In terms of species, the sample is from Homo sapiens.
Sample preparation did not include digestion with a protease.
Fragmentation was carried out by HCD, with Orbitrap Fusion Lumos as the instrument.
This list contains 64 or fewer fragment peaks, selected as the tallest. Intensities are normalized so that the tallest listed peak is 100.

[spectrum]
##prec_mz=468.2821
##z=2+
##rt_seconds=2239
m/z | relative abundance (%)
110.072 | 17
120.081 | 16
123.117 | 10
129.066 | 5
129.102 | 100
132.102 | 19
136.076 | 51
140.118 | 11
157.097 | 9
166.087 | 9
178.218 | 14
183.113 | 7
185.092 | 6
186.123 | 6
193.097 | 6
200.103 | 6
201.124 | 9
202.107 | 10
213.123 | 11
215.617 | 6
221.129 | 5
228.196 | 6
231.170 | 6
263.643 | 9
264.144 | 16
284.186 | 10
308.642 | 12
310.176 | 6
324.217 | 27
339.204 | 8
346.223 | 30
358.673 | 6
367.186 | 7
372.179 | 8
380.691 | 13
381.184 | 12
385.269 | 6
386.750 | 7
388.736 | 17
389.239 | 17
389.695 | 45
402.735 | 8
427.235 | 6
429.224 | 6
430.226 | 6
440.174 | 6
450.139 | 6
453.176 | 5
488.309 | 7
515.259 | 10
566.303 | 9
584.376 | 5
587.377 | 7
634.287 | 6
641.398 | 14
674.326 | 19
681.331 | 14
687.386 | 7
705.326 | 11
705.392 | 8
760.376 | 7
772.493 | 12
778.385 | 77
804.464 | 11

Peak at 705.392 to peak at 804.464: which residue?
Gap of 99.072 observed, consistent with residue mass 99.068 for valine (V).

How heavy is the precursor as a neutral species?
Subtract 1.00728 from the m/z and multiply the result by 2: 934.550 Da.

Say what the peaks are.
132.102: y1 +L
231.170: y2 +V
488.309: y4 +KE
587.377: y5 +V
772.493: y7 +GK
386.750: y7++
705.392: b6
804.464: b7 +V
402.735: b7++
687.386: b6-H2O
193.097: a2
136.076: immonium Y

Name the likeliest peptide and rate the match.
* YGKVKEVL	good, 95%